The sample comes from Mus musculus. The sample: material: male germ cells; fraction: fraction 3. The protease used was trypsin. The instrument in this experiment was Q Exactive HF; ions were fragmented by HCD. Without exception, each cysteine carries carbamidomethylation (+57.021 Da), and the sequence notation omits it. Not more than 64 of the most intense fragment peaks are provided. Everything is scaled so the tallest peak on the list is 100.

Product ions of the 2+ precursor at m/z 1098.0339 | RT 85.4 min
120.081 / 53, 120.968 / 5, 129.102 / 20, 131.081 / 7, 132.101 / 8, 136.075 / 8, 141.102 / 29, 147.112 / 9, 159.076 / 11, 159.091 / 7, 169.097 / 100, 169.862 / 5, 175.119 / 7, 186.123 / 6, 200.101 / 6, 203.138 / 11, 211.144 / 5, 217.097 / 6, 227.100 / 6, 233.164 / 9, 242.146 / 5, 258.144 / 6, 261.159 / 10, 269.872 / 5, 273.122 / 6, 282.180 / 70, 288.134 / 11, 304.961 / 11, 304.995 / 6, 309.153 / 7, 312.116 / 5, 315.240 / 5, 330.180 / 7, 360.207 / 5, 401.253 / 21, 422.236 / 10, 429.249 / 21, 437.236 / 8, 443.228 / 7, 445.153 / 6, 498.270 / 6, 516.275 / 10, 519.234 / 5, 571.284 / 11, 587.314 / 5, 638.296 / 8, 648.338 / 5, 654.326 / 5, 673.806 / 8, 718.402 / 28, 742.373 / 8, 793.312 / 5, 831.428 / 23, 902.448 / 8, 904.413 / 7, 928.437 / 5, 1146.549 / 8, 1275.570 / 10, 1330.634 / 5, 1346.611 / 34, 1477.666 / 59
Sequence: KDQAQFLADEEAMPALFSAL (prob. 99%)
Chemical formula: C98H151N23O32S; Monoisotopic mass: 2194.0616 Da; Error: -3.8 ppm; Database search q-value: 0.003; Precursor neutral mass: 2194.053 Da; Residues the ladder does not order: K1-A4, F6-L7, A8-E10, P14-L16, F17-S18
Identified fragments:
120.081 / 53 Imm-F, 120.968 / 5 ?, 129.102 / 20 ?, 131.081 / 7 ?, 132.101 / 8 y1, 136.075 / 8 ?, 141.102 / 29 ?, 147.112 / 9 ?, 159.076 / 11 ?, 159.091 / 7 ?, 169.097 / 100 ?, 169.862 / 5 ?, 175.119 / 7 ?, 186.123 / 6 ?, 200.101 / 6 ?, 203.138 / 11 y2, 211.144 / 5 ?, 217.097 / 6 ?, 227.100 / 6 b2-17, 233.164 / 9 ?, 242.146 / 5 ?, 258.144 / 6 ?, 261.159 / 10 ?, 269.872 / 5 ?, 273.122 / 6 ?, 282.180 / 70 internal-PAL, 288.134 / 11 ?, 304.961 / 11 ?, 304.995 / 6 ?, 309.153 / 7 ?, 312.116 / 5 ?, 315.240 / 5 ?, 330.180 / 7 ?, 360.207 / 5 ?, 401.253 / 21 ?, 422.236 / 10 ?, 429.249 / 21 internal-PALF, 437.236 / 8 y4, 443.228 / 7 b4, 445.153 / 6 internal-ADEE, 498.270 / 6 ?, 516.275 / 10 ?, 519.234 / 5 ?, 571.284 / 11 b5, 587.314 / 5 internal-PALFSA, 638.296 / 8 b11^2, 648.338 / 5 ?, 654.326 / 5 ?, 673.806 / 8 b12^2, 718.402 / 28 y7, 742.373 / 8 ?, 793.312 / 5 ?, 831.428 / 23 b7, 902.448 / 8 ?, 904.413 / 7 ?, 928.437 / 5 ?, 1146.549 / 8 b10, 1275.570 / 10 b11, 1330.634 / 5 ?, 1346.611 / 34 b12, 1477.666 / 59 b13